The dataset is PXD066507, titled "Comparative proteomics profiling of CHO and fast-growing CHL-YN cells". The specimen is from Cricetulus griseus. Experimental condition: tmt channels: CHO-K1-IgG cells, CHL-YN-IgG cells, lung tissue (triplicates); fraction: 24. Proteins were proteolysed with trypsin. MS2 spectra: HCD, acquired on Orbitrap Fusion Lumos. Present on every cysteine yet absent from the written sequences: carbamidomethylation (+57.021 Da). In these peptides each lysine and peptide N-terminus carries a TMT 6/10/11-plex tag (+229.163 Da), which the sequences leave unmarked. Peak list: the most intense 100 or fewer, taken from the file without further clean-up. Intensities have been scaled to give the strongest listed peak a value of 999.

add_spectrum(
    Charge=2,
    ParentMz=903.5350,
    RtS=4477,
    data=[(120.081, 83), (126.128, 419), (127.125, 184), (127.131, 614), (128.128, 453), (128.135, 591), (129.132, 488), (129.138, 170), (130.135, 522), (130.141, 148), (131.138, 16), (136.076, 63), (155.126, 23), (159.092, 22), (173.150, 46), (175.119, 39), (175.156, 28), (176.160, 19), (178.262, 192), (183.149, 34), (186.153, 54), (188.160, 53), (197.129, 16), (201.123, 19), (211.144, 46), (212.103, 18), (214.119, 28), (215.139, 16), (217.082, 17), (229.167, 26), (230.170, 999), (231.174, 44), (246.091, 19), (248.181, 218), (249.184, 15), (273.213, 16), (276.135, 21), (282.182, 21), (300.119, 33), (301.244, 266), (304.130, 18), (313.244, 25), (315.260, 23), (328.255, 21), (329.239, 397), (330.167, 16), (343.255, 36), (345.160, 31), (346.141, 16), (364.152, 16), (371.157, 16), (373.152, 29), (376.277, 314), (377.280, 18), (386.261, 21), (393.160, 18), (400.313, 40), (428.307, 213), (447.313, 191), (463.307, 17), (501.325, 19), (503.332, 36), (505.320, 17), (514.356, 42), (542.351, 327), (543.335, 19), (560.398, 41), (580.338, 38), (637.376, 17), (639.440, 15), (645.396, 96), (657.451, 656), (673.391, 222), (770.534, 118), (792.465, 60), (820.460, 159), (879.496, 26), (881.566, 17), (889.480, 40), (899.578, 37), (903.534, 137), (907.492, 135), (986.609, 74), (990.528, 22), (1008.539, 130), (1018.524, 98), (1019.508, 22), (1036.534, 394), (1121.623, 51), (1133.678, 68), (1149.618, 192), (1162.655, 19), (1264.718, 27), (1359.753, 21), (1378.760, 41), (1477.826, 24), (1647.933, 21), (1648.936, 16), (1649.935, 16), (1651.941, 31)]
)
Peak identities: 376.28 is y1 | 447.31 is y2 | 560.40 is y3 | 657.45 is y4 | 770.53 is y5 | 899.58 is y6 | 986.61 is y7 | 1133.68 is y8 | 1264.72 is y9 | 1378.76 is y10 | 1477.83 is y11 | 329.24 is b1 | 428.31 is b2 | 542.35 is b3 | 673.39 is b4 | 820.46 is b5 | 907.49 is b6 | 1036.53 is b7 | 1149.62 is b8 | 1359.75 is b10 | 639.44 is y4-H2O | 881.57 is y6-H2O | 889.48 is b6-H2O | 1018.52 is b7-H2O | 1019.51 is b7-NH3 | 301.24 is a1 | 400.31 is a2 | 514.36 is a3 | 645.40 is a4 | 792.47 is a5 | 879.50 is a6 | 1008.54 is a7 | 1121.62 is a8 | 903.53 is precursor++ | 183.15 is int. LP-CO | 211.14 is int. LP | 214.12 is int. VN | 217.08 is int. SE | 246.09 is int. NM | 282.18 is int. PLA | 330.17 is int. SEL | 345.16 is int. VNM | 346.14 is int. FSE-H2O | 364.15 is int. FSE | 393.16 is int. NMF | 120.08 is imm(F) | 230.17 is tag ion | 126.13 is reporter ion | 127.13 is reporter ion | 127.13 is reporter ion | 128.13 is reporter ion | 128.14 is reporter ion | 129.13 is reporter ion | 129.14 is reporter ion | 130.14 is reporter ion | 130.14 is reporter ion | 131.14 is reporter ion | 231.17 is tag ion M+1 | 377.28 is y1 M+1
Putative IDs:
* VVNMFSELPLAK, 99%
Modified residues: only the fixed ones
Chemical formula: C78[13C]8H142N16[15N]2O21S
Calculated mass: 1805.0527 Da
Mass error: +1.5 ppm
Explained intensity: 87%
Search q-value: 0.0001
Residues whose order the peaks leave open: none